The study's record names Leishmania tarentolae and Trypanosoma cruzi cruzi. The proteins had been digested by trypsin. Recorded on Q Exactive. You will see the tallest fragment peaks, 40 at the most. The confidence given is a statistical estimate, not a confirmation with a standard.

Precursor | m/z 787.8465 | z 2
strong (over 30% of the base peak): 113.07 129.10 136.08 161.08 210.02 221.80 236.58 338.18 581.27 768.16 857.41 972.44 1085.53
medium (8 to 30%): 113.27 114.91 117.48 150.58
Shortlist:
1) (+42.01)-M(+15.99)DNAIDLYNEYR (80%)
2) GMDNAIDLYNEYR with an M+1 precursor (5%)
Precursor neutral mass: 1573.678 Da
Fragment ions (best match):
* 972.44 = y7
* 1085.53 = y8
* 857.41 = y6
* 338.18 = y2
* 581.27 = y4
* 136.08 = Imm-Y